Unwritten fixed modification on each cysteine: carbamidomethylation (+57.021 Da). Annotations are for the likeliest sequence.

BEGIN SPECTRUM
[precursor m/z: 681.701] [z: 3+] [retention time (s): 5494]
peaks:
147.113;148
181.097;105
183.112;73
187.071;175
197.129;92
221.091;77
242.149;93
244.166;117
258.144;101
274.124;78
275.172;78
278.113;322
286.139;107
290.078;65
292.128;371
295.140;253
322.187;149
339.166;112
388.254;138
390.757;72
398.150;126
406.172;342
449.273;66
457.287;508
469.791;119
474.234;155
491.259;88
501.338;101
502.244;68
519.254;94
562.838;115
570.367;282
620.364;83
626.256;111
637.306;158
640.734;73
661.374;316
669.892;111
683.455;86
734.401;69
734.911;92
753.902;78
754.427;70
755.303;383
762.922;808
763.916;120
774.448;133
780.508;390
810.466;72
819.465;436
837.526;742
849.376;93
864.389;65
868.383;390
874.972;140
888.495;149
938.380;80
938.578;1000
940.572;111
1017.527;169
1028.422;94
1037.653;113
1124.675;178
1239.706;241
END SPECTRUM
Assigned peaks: 147.11 y1 | 187.07 int(GE) | 221.09 int(GY) | 242.15 int(QI) | 244.17 y2 | 258.14 int(VTG) | 278.11 b3 | 286.14 int(GEV) | 292.13 int(YQ) | 390.76 y7(2+) | 406.17 b4 | 457.29 y4 | 469.79 y9(2+) | 491.26 a5 | 519.25 b5 | 562.84 y11(2+) | 570.37 y5 | 620.36 y12(2+) | 661.37 y13-17(2+) | 669.89 y13(2+) | 683.46 y6 | 734.40 y14(2+) | 762.92 y15(2+) | 780.51 y7 | 810.47 y16-18(2+) | 819.47 y16(2+) | 837.53 y8 | 874.97 y17-17(2+) | 938.58 y9 | 1037.65 y10 | 1124.68 y11 | 1239.71 y12
Peptide candidates:
- GGYQIGEVDSVTGPLIGRPK	99%
Calculated monoisotopic mass: 2042.0797 Da
Intensity explained: 66%
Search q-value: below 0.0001
Protein match: Enoyl-CoA hydratase/3-hydroxyacyl-CoA dehydrogenase (BATR1942_14340, A0ABM5M0Z0)
Taxon: Bacillus atrophaeus
Probable second peptide in the scan: MEHVEELCENLCILQK, 3+, precursor 682.32. Ions: 275.17 y2 | 388.25 y3 | 398.15 b3 | 501.34 y4 | 626.26 b5 | 755.30 b6 | 774.45 y6 | 868.38 b7 | 888.50 y7 | 1028.42 b8

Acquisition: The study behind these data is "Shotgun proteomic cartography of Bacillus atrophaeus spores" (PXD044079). Species: Bacillus atrophaeus ATCC 9372. Sample conditions: strain: ATCC 9372; material: spores; extract: SDS-PAGE single band, trypsin digest. Digestion protease: trypsin. The experiment used Q Exactive HF as its mass spectrometer.